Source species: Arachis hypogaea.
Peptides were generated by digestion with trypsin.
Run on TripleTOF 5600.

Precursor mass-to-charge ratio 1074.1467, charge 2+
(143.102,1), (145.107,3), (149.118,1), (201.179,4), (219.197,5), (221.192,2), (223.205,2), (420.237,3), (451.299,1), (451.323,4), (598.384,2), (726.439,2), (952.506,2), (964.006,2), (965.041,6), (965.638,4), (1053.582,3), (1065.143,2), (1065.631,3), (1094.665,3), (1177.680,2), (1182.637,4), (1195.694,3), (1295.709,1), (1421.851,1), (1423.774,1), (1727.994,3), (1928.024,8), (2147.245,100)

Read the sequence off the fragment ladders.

Neutral mass 2146.279 Da (precursor m/z 1074.1467, 2+).

The y series goes from the C-terminus, and its starting value is water plus a proton (19.018):
y1 451.323: +432.305 = K(+304.21)
y2 598.384: +147.061 = F
y3 726.439: +128.055 = Q
y? 1053.582: +327.143 = an open gap
y? 1182.637: +129.055 = E
y? 1295.709: +113.072 = L/I
y? 1727.994: +432.285 = K(+304.21)
Difference between MH+ and the last y ion: 419.29 = D with the terminal +304.21

b series | from N-terminus | start H+ (1.007):
b1 420.237: +419.230 = D with the terminal +304.21
b3 965.638: +545.401 = a gap that could be K(+304.21) + L/I
b4 1094.665: +129.027 = E
b5 1195.694: +101.029 = T

Between the cleavages of b 1195.694 and y 726.439, by the precursor mass: 226.16 = tentatively L/I + L/I

The steps fix [iTRAQ8plex]-DK[iTRAQ8plex]LET<226.16>QFK[iTRAQ8plex], where a mass stands for residues that they leave open. L is written for L/I.

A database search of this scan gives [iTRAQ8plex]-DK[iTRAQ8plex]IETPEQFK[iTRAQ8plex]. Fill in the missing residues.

PE weighs 226.095, for the gap of 226.16.
Whole peptide: calculated 2146.240 Da, measured 2146.279.

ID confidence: 99%
Fragment matches: 420.237 is b1 | 451.323 is y1 | 598.384 is y2 | 726.439 is y3 | 965.638 is b3 | 1053.582 is y6 | 1065.143 is precursor-H2O^2+ | 1065.631 is precursor-NH3^2+ | 1094.665 is b4 | 1182.637 is y7 | 1195.694 is b5 | 1295.709 is y8 | 1727.994 is y9 | 2147.245 is precursor